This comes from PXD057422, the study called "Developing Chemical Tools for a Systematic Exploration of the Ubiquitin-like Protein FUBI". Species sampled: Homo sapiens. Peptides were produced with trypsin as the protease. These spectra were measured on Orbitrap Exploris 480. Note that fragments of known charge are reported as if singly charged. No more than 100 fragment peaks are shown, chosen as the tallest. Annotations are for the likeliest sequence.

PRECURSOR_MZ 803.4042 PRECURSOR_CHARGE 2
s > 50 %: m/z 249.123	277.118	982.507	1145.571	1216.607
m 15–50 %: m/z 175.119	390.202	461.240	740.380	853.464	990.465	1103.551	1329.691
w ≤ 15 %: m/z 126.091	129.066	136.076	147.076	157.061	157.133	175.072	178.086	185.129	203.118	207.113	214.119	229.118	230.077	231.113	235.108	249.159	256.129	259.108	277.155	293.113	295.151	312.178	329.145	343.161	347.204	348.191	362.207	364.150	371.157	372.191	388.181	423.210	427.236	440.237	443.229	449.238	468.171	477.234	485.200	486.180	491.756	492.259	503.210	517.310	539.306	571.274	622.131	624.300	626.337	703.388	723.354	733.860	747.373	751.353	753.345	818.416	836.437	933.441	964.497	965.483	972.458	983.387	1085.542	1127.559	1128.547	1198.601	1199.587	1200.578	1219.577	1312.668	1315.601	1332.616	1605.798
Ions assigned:
175.119 → y1
312.178 → y2
440.237 → y3
539.306 → y4
626.337 → y5
740.380 → y6
853.464 → y7
427.236 → y7²⁺
982.507 → y8
491.756 → y8²⁺
1145.571 → y9
1216.607 → y10
1329.691 → y11
277.118 → b2
390.202 → b3
461.240 → b4
624.300 → b5
753.345 → b6
295.151 → y2-NH3
423.210 → y3-NH3
723.354 → y6-NH3
836.437 → y7-NH3
964.497 → y8-H2O
965.483 → y8-NH3
1127.559 → y9-H2O
1128.547 → y9-NH3
1198.601 → y10-H2O
1199.587 → y10-NH3
1312.668 → y11-NH3
259.108 → b2-H2O
372.191 → b3-H2O
443.229 → b4-H2O
249.123 → a2
362.207 → a3
1605.798 → p
157.133 → int. IA-CO
185.129 → int. IA
207.113 → int. AY-CO
235.108 → int. AY
249.159 → int. YI-CO
277.155 → int. YI
293.113 → int. YE
348.191 → int. YIA
364.150 → int. AYE
477.234 → int. IAYE
136.076 → immonium Y
492.259 → y8²⁺ iso1
Rank 1: (ac)-AYIAYELNSVQHR
Probability: 85%
PTMs: acetylation on the N-terminus
Elemental formula: C72H108N20O22
Mass error: -0.5 ppm
Matched intensity: 81%
Cleavages seen: 11 of 12
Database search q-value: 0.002
Source protein: Acetyl-CoA carboxylase 1 (ACACA, Q13085)
Location: 1157-1169
Precursor neutral mass: 1604.794 Da
Order taken from the database: A1-Y2